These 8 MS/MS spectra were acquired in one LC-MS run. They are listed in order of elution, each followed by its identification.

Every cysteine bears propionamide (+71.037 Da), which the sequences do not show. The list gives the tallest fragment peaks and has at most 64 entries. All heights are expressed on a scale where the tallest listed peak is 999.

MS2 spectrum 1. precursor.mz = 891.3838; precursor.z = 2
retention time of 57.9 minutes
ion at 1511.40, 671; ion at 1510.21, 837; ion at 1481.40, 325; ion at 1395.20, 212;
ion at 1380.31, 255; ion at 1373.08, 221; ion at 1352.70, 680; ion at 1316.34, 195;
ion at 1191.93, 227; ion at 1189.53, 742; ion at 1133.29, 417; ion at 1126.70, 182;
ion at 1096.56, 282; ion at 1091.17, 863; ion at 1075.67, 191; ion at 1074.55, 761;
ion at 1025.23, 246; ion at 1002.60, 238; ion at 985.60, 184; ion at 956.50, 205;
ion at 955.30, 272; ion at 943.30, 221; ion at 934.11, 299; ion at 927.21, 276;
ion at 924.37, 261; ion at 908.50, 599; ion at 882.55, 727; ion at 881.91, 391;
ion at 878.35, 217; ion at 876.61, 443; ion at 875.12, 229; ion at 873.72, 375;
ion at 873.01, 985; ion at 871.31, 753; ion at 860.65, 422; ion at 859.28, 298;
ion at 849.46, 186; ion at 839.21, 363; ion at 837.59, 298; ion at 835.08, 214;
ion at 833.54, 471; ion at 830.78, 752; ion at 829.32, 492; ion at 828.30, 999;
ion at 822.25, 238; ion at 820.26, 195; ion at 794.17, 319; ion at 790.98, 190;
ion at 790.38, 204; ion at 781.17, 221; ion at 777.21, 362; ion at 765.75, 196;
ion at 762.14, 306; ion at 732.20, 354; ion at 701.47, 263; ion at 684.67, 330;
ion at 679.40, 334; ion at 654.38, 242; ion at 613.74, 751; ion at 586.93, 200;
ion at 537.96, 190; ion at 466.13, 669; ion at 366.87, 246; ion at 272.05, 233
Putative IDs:
#1 DSVQYDMDGSAFGHPR [high, 99%]
Monoisotopic mass: 1780.7475 Da | Precursor error: +3.1 ppm | Explained intensity: 28% | Cleavages seen: 8 of 15 | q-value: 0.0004 | Protein: adenosylhomocysteine nucleosidase (CPZ25_010860, A0A4V1GM25)
Matched peaks:
- 272.05: y2
- 466.13: y4
- 828.30: y8
- 943.30: y9
- 1074.55: y10
- 537.96: y10++
- 1189.53: y11
- 1352.70: y12
- 790.38: y14++
- 839.21: b7
- 1316.34: b12
- 822.25: b7-NH3
- 882.55: precursor-H2O++
- 829.32: y8 iso1
- 1075.67: y10 iso1

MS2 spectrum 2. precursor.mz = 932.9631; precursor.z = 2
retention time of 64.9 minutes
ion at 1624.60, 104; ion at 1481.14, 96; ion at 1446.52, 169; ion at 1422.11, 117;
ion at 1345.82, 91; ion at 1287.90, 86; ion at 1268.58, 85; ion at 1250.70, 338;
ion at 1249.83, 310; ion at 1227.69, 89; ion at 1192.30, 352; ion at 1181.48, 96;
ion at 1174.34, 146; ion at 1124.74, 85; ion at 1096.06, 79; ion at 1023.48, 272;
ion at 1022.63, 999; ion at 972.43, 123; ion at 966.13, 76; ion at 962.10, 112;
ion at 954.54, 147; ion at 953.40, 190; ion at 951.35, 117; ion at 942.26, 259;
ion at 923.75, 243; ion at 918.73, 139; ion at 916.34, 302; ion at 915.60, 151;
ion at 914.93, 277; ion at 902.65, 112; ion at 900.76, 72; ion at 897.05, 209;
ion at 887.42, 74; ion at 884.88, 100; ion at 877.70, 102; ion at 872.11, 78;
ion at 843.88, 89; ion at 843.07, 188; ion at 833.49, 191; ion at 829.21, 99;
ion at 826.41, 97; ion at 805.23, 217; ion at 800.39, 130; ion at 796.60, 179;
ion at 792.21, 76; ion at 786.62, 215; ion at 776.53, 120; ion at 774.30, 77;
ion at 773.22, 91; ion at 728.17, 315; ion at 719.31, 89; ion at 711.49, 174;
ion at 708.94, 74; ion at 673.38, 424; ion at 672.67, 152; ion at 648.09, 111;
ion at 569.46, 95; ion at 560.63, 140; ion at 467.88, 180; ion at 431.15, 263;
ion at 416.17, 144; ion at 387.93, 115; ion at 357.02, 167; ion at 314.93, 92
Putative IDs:
#1 SLNEGDKVSFDIEQGAR [high, 99%]
Monoisotopic mass: 1863.8963 Da | Precursor error: +8.2 ppm | Explained intensity: 32% | Cleavages seen: 6 of 16 | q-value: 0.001 | Protein: Cold-shock protein (CPZ25_014730, A0A4P9CAA3)
Matched peaks:
- 431.15: y4
- 673.38: y6
- 1022.63: y9
- 1249.83: y11
- 711.49: y13++
- 314.93: b3
- 1192.30: b11
- 826.41: b8-NH3
- 708.94: b13-H2O++
- 416.17: a4
- 923.75: precursor-H2O++
- 1023.48: y9 iso1

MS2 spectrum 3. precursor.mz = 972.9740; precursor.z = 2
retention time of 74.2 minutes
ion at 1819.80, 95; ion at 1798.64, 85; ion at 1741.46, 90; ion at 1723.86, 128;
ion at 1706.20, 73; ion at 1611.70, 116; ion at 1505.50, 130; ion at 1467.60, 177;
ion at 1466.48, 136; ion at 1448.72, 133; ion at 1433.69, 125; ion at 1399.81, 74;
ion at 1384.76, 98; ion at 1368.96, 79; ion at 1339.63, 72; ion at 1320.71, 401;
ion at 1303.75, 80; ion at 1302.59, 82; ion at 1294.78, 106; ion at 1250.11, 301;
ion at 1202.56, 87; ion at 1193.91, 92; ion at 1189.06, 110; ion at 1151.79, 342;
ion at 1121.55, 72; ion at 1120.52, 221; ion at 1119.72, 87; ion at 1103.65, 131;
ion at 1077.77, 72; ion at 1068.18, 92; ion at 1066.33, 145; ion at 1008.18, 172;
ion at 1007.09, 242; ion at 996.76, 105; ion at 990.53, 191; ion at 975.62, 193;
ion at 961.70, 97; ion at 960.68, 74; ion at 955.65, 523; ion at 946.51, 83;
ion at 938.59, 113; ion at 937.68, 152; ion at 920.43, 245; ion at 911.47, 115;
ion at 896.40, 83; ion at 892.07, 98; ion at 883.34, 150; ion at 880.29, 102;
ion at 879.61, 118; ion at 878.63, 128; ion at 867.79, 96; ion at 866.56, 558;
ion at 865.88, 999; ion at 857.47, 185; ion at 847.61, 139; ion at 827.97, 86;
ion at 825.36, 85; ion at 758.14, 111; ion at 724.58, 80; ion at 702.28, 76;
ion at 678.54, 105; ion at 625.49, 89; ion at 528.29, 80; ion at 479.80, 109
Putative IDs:
#1 LTPEAIAEIQNNGDGSMGK [high, 99%]
Monoisotopic mass: 1943.9259 Da | Precursor error: +3.9 ppm | Explained intensity: 33% | Cleavages seen: 8 of 18 | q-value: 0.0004 | Protein: Uncharacterized protein (CPZ25_018520, A0A4P9CER1)
Matched peaks:
- 1007.09: y10
- 1120.52: y11
- 1320.71: y13
- 1433.69: y14
- 865.88: y17++
- 825.36: b8
- 1066.33: b10
- 1466.48: b14
- 1798.64: b18
- 920.43: b9-H2O
- 1448.72: b14-H2O
- 1505.50: b15-H2O
- 625.49: b6 or y12++
- 1008.18: y10 iso1
- 1121.55: y11 iso1

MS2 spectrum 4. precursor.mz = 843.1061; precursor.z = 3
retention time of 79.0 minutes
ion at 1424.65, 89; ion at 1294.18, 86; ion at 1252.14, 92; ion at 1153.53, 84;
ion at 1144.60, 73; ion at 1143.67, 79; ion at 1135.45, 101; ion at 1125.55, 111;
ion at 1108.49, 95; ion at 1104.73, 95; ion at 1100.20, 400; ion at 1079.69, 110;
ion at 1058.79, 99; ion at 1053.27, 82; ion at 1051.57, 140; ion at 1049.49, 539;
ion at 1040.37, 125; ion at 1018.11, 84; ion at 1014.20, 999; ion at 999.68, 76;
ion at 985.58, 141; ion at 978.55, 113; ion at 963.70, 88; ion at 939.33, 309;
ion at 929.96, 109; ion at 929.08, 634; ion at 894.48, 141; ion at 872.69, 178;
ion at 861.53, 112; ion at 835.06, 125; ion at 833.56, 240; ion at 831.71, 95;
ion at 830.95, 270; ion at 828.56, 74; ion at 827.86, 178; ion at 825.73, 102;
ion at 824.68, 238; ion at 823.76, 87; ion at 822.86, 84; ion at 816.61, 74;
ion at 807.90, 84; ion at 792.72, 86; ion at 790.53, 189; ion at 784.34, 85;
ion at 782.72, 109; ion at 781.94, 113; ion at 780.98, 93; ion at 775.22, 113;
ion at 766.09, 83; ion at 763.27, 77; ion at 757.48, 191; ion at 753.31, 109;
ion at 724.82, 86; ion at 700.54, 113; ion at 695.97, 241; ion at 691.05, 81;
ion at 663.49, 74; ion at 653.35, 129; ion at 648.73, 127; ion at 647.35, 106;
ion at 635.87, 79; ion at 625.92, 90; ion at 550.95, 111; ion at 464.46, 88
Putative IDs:
#1 SAVATAGLPEEVHFKVTGEAVDTAK [fairly high, 90%]
Monoisotopic mass: 2526.2966 Da | Precursor error: -0.0 ppm | Explained intensity: 34% | Cleavages seen: 7 of 24 | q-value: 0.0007 | Protein: Uncharacterized protein (CPZ25_000625, A0A4P9C3F6)
Matched peaks:
- 929.08: y17++
- 985.58: y18++
- 1014.20: y19++
- 1049.49: y20++
- 1100.20: y21++
- 1135.45: y22++
- 1125.55: b12
- 653.35: b8-H2O
- 790.53: y8 or y23+++

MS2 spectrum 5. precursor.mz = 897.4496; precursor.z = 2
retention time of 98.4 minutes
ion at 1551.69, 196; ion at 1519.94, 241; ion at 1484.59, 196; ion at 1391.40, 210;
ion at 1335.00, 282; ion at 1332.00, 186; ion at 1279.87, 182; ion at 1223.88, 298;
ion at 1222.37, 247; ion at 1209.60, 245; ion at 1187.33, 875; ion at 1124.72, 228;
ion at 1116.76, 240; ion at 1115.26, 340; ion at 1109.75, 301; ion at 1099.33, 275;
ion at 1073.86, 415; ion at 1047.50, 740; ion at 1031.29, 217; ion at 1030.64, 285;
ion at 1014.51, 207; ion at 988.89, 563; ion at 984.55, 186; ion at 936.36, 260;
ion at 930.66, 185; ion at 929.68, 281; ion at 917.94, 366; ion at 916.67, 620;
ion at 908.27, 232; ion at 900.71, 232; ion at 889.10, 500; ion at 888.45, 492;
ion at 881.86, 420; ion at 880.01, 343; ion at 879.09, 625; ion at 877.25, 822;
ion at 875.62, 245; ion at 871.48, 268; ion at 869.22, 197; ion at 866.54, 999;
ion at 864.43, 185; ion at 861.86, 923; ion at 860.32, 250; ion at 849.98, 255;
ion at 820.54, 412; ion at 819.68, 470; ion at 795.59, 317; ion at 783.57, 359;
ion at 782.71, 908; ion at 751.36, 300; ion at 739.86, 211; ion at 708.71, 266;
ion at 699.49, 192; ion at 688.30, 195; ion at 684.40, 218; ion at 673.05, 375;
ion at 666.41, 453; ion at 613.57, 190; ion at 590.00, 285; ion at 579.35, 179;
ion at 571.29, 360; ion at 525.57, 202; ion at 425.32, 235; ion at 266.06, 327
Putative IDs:
#1 NDTEFAQKIEETLQK [high, 99%]
Monoisotopic mass: 1792.8843 Da | Precursor error: +0.2 ppm | Explained intensity: 17% | Cleavages seen: 6 of 14 | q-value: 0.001 | Protein: Basic amino acid ABC transporter substrate-binding protein (CPZ25_003260, A0A4V1GLN2)
Matched peaks:
- 860.32: y7
- 988.89: y8
- 1116.76: y9
- 1187.33: y10
- 1047.50: b9
- 1519.94: b13
- 590.00: b5-NH3
- 579.35: a5
- 888.45: precursor-H2O++

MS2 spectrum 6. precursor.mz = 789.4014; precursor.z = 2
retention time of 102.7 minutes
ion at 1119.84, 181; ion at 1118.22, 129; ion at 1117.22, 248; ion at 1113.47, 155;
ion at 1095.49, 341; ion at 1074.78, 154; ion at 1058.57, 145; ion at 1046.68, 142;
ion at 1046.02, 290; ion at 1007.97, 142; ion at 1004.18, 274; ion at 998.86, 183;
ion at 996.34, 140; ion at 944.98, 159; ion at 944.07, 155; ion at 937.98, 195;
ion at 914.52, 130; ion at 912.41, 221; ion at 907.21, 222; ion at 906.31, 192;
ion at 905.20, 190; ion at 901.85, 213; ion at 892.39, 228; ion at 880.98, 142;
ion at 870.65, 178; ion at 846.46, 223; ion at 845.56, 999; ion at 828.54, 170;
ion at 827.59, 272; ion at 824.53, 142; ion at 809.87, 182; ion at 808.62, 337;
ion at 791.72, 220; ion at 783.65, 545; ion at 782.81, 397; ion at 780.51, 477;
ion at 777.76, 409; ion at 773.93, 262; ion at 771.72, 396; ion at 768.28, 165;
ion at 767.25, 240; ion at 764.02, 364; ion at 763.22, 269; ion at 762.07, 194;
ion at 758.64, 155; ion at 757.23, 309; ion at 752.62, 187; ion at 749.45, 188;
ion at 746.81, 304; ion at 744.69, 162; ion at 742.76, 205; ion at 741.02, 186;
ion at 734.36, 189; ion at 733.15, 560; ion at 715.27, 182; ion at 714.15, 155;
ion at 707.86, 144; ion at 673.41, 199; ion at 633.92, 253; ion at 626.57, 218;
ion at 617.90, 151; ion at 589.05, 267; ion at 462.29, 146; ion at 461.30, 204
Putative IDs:
#1 FDELEVGDIVGGTVK [fairly high, 85%]
#2 another sequence or form [very low, 15%]
Monoisotopic mass: 1576.7985 Da | Precursor error: -6.5 ppm | Explained intensity: 23% | Cleavages seen: 4 of 14 | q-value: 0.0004 | Protein: 4-hydroxy-3-methylbut-2-enyl diphosphate reductase (ispH, A0A2A5TA71)
Matched peaks:
- 673.41: y7
- 845.56: y9
- 633.92: b5
- 733.15: b6
- 905.20: b8
- 1117.22: b10
- 715.27: b6-H2O
- 780.51: precursor-H2O++
- 846.46: y9 iso1
- 1118.22: b10 iso1

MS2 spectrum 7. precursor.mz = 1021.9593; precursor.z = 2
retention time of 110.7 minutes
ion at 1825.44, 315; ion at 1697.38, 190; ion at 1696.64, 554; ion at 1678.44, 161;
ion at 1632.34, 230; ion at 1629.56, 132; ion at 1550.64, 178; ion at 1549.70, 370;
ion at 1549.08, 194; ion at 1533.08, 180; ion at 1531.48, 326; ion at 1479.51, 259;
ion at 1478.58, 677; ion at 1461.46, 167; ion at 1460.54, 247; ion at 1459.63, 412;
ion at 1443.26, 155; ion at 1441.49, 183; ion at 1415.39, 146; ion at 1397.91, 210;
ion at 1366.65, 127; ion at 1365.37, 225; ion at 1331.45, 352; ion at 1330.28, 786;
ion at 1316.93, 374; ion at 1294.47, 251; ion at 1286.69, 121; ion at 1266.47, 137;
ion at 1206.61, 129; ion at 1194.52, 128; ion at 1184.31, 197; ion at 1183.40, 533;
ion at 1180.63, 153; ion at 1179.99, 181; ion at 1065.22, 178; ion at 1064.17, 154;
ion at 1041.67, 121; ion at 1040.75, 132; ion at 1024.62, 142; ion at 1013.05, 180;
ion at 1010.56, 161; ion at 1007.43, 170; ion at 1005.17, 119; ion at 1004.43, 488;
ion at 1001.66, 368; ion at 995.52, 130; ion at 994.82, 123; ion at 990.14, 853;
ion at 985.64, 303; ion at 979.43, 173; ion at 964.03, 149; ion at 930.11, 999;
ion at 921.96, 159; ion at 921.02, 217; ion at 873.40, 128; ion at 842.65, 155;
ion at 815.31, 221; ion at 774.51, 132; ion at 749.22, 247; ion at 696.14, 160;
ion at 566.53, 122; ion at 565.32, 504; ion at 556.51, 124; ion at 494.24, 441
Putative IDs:
#1 AINDGLEM[Oxidation]GM[Oxidation]DDAIAFEAK [high, 99%]
Monoisotopic mass: 2041.8973 Da | Precursor error: +3.3 ppm | Explained intensity: 51% | Cleavages seen: 11 of 18 | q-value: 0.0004 | Protein: short-chain-enoyl-CoA hydratase (CPZ25_015200, A0A4P9CAJ7)
Matched peaks:
- 494.24: y4
- 565.32: y5
- 749.22: y7
- 979.43: y9
- 1183.40: y11
- 1330.28: y12
- 1459.63: y13
- 1629.56: y15
- 815.31: y15++
- 930.11: y17++
- 1294.47: b12
- 1365.37: b13
- 1478.58: b14
- 1549.70: b15
- 1696.64: b16
- 1441.49: y13-H2O
- 921.02: y17-H2O++
- 696.14: b7-NH3
- 1266.47: a12
- 1013.05: precursor-H2O++
- 1184.31: y11 iso1
- 1331.45: y12 iso1
- 1479.51: b14 iso1
- 1550.64: b15 iso1

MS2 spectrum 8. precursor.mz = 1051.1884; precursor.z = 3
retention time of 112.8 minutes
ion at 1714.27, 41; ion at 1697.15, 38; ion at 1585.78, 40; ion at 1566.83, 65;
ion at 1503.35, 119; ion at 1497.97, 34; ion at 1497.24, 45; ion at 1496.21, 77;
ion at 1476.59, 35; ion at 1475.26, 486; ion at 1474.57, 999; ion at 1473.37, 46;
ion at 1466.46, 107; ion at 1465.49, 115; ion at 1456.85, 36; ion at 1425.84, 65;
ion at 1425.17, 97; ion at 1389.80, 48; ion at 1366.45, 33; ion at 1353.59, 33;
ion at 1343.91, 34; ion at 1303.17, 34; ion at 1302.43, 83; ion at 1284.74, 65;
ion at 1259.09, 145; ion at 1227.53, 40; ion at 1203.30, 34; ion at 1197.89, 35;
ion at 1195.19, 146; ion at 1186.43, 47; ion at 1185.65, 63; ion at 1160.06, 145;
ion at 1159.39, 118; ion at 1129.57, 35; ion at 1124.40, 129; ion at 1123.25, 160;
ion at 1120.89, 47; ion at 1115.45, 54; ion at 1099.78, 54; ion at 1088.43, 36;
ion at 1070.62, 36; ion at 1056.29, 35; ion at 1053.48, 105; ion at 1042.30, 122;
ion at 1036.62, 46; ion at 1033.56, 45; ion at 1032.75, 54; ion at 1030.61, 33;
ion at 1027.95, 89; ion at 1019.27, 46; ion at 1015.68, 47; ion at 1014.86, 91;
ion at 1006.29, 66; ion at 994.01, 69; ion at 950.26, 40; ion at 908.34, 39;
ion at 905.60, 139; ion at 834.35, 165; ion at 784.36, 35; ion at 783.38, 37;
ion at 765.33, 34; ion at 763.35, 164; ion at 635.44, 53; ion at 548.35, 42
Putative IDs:
#1 ALEKAGLTIDDMDLVEANEAFAAQSCAVGK [high, 99%]
Monoisotopic mass: 3150.5213 Da | Precursor error: +7.0 ppm | Explained intensity: 47% | Cleavages seen: 13 of 29 | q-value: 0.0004 | Protein: Acetyl-CoA acetyltransferase (CPZ25_015195, A0A4V1GMA6)
Matched peaks:
- 548.35: y5
- 635.44: y6
- 763.35: y7
- 834.35: y8
- 905.60: y9
- 1566.83: y15
- 1070.62: y20++
- 1027.95: y29+++
- 1585.78: b15
- 1014.86: b19++
- 1160.06: b22++
- 1195.19: b23++
- 1259.09: b24++
- 1302.43: b25++
- 1389.80: b26++
- 1425.17: b27++
- 1474.57: b28++
- 1503.35: b29++

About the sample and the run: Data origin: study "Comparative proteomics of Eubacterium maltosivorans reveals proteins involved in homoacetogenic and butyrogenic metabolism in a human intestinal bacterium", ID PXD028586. Sampled organism(s): Eubacterium maltosivorans. Eubacterium maltosivorans, a human intestinal acetogen, was grown on lactate plus acetate, on H2/CO2, or on glucose to find proteins involved in lactate use and in the Wood-Ljungdahl pathway. Cell proteomes from each growth condition (three biological replicates each) were compared. The protein sample was treated with trypsin for digestion. Setup: LTQ Orbitrap, CID. The fragment scans are low resolution (about ±0.5 m/z).